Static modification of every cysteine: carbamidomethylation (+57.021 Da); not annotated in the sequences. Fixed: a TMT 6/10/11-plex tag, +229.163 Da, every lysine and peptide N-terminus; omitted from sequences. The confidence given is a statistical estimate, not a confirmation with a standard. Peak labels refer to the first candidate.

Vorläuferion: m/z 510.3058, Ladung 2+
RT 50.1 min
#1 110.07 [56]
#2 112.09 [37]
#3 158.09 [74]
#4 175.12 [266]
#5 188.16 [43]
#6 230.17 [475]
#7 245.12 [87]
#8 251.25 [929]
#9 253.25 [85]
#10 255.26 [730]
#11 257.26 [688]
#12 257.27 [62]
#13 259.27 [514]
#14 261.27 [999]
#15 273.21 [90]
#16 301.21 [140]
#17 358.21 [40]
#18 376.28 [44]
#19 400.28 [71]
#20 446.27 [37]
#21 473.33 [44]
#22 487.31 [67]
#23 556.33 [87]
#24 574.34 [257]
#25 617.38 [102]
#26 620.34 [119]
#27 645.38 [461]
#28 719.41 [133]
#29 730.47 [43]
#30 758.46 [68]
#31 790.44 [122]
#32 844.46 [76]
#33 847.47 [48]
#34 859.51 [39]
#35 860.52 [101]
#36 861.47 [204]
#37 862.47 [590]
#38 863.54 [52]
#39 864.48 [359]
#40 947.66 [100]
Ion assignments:
mz,ion
112.09,Imm-R-NH3
158.09,y1-NH3+
175.12,y1+
230.17,cleaved tag
245.12,y2-NH3+
273.21,a1+
301.21,b1+
358.21,y3-NH3+
400.28,b2+
446.27,y4+
487.31,b3+
556.33,b4-H2O+
574.34,b4+
617.38,a5+
620.34,y6+
645.38,b5+
719.41,y7+
730.47,a6+
758.46,b6+
Matches:
- AVSSAISR [0.99]
Mods: only the fixed ones; Elemental formula: C40[13C]4H79N12[15N]O14; Calculated mass: 1018.5974 Da; Backbone bonds with an ion: 7 of 7; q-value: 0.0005; Organism: Mytilus galloprovincialis

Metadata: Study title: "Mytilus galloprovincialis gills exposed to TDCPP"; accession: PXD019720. The sample comes from Mytilus galloprovincialis. Recorded for this sample: run type: fraction series; material: gills; mixed conditions: control, solvent control (acetone) and TDCPP 10 µg/L at 7 and 28 days; extract: high pH reversed-phase peptide fraction; fraction: fraction 5. Proteins were cut into peptides with trypsin. Data acquired on LTQ Orbitrap Elite.